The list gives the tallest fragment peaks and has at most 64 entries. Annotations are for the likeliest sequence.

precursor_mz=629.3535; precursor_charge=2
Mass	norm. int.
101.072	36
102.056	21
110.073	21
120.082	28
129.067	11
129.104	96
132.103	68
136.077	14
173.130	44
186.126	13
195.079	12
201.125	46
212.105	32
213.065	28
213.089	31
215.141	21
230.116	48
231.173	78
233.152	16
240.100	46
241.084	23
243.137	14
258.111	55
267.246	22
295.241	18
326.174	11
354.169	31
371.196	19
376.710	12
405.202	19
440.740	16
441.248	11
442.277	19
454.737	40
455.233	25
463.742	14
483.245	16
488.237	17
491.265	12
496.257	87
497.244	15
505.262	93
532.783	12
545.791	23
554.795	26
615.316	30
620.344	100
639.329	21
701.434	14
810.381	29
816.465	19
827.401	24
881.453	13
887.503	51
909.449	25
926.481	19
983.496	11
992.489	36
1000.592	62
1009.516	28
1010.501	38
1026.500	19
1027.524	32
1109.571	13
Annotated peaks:
132.103	y_1 +L
231.173	y_2 +V
701.434	y_6
816.465	y_7 +D
887.503	y_8 +A
1000.592	y_9 +L
258.111	b_2 +QE
371.196	b_3 +L
827.401	b_7
926.481	b_8 +V
463.742	b_8++
1027.524	b_9 +T
240.100	b_2-H2O
241.084	b_2-NH3
354.169	b_3-NH3
810.381	b_7-NH3
405.202	b_7-H2O++
909.449	b_8-NH3
454.737	b_8-H2O++
455.233	b_8-NH3++
1009.516	b_9-H2O
1010.501	b_9-NH3
505.262	b_9-H2O++
1109.571	b_10-NH3
554.795	b_10-H2O++
101.072	a_1
230.116	a_2
620.344	p-H2O++
173.130	internal VT-CO
201.125	internal VT
215.141	internal EL-CO
243.137	internal EL
102.056	imm E
Assignment: QELADRNVTVL
Conf.: 0.99
Modified residues: none; Molecular formula: C53H92N16O19; Intensity explained: 63%; Bonds covered: 8 of 10; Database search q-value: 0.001; Protein match: Origin recognition complex subunit 5 (ORC5, O43913); Protein's organism: Homo sapiens; Order not fixed by the main ion series: Q1-E2, R6-N7

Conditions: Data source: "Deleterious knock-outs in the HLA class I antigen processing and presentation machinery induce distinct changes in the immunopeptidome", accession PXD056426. Sample species: Homo sapiens. The sample: strain: HAP1; material: cultured cells; extract: HLA class I immunopeptides (W6/32 immunoprecipitation). No enzymatic digestion preceded the measurement of these peptides. Acquired on Q Exactive HF with HCD.